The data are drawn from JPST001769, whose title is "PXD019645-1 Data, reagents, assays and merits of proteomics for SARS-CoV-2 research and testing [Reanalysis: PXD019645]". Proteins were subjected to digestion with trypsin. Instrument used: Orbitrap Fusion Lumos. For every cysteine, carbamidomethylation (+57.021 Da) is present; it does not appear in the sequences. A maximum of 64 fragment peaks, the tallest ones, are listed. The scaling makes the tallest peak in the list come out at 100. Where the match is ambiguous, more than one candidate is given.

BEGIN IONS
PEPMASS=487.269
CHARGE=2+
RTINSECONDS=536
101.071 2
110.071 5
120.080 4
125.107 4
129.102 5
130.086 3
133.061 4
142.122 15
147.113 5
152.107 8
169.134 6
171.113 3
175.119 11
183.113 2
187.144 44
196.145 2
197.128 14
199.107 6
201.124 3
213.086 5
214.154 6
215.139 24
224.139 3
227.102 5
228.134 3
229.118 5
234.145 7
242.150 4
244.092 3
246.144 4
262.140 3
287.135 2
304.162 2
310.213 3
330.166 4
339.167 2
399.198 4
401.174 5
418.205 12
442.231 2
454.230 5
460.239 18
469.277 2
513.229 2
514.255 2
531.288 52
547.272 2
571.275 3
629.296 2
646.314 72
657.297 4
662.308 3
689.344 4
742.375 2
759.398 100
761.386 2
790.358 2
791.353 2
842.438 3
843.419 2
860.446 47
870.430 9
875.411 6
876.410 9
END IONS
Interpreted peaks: 175.119: y1 +R, 304.162: y2 +E, 418.205: y3 +N, 531.288: y4 +I, 646.314: y5 +D, 759.398: y6 +L, 860.446: y7 +T, 215.139: b2 +LT, 287.135: y2-NH3, 401.174: y3-NH3, 742.375: y6-NH3, 842.438: y7-H2O, 843.419: y7-NH3, 197.128: b2-H2O, 310.213: b3-H2O, 187.144: a2, 201.124: int(LD-CO), 228.134: int(IN), 229.118: int(LD), 244.092: int(NE), 330.166: int(TLD)
Best hit: LTLDINER - 0.99
Theoretical neutral mass: 972.5240 Da; Bonds covered: 7 of 7; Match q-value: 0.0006; Residues whose order the peaks leave open: none